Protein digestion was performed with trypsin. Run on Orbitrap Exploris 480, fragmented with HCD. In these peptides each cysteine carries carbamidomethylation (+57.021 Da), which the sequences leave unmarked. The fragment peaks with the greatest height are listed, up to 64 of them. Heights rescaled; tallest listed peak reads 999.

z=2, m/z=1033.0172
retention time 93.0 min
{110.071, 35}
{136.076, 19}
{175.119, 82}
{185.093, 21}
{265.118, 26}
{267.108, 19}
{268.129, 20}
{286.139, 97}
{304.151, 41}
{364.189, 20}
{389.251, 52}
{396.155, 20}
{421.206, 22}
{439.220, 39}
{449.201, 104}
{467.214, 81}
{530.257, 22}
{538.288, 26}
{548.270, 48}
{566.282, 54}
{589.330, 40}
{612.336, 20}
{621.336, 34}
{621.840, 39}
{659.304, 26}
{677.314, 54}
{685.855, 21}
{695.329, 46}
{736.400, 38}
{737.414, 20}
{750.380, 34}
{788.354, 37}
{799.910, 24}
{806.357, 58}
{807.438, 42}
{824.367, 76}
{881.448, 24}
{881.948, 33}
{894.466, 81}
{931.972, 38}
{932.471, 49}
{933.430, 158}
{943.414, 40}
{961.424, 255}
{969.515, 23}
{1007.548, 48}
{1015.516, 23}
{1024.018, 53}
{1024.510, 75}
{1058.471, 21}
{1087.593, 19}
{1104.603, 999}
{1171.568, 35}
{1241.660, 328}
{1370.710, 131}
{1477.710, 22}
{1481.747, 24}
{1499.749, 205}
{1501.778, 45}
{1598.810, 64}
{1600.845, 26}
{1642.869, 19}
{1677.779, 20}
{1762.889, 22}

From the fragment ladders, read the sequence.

For the precursor at m/z 1033.0172 in charge state 2+, the neutral mass is 2064.020 Da.

y ions in order from the C-terminus, measured from water plus a proton (19.018):
y1 175.119: +156.101 = R
y3 389.251: +214.132 = perhaps L/I + T (order unknown)
y5 589.330: +200.079 = perhaps A + E (order unknown)
y6 736.400: +147.070 = F
y7 807.438: +71.038 = A
y8 894.466: +87.028 = S
y9 1007.548: +113.082 = L/I
y10 1104.603: +97.055 = P
y11 1241.660: +137.057 = H
y12 1370.710: +129.050 = E
y13 1499.749: +129.039 = E
y14 1598.810: +99.061 = V
Subtract the last y ion from the whole peptide (MH+): 466.22 = a gap, not read here

b series read N-terminus first; origin at a proton (1.007):
b? 304.151: +303.144 = perhaps M(+15.99) + R (order unknown)
b? 467.214: +163.063 = Y
b? 566.282: +99.068 = V
b? 695.329: +129.047 = E
b? 824.367: +129.038 = E
b? 961.424: +137.057 = H
b? 1058.471: +97.047 = P
b? 1171.568: +113.097 = L/I

Reading, N- to C-terminus: [gap 303.144]YVEEHPLSAF[gap 200.079][gap 214.132]R (unresolved stretches are given as masses). L stands for leucine or isoleucine, which have the same mass.

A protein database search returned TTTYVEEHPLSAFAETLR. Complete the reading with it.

TTT weighs 303.143, for the gap of 303.144.
AE weighs 200.080, for the gap of 200.079.
TL weighs 214.132, for the gap of 214.132.
Total: 2064.016 Da calculated, 2064.020 Da from the precursor.

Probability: 0.99
Peak labels: [(110.071, "Imm-H"), (136.076, "Imm-Y"), (175.119, "y1"), (185.093, "b2-H2O"), (265.118, "TY internal"), (267.108, "EH internal"), (286.139, "b3-H2O"), (304.151, "b3"), (364.189, "TYV internal"), (389.251, "y3"), (396.155, "EEH internal"), (439.220, "a4"), (449.201, "b4-H2O"), (467.214, "b4"), (538.288, "a5"), (548.270, "b5-H2O"), (566.282, "b5"), (589.330, "y5"), (612.336, "y11-H2O(2+)"), (621.336, "y11(2+)"), (621.840, "y11(2+)+i"), (677.314, "b6-H2O"), (685.855, "y12(2+)"), (695.329, "b6"), (736.400, "y6"), (750.380, "y13(2+)"), (799.910, "y14(2+)"), (806.357, "b7-H2O"), (807.438, "y7"), (824.367, "b7"), (881.448, "y15(2+)"), (881.948, "y15(2+)+i"), (894.466, "y8"), (931.972, "y16(2+)"), (932.471, "y16(2+)+i"), (933.430, "a8"), (943.414, "b8-H2O"), (961.424, "b8"), (1007.548, "y9"), (1024.018, "parent-H2O(2+)"), (1024.510, "parent-NH3(2+)"), (1058.471, "b9"), (1087.593, "y10-NH3"), (1104.603, "y10"), (1171.568, "b10"), (1241.660, "y11"), (1370.710, "y12"), (1481.747, "y13-H2O"), (1499.749, "y13"), (1598.810, "y14")]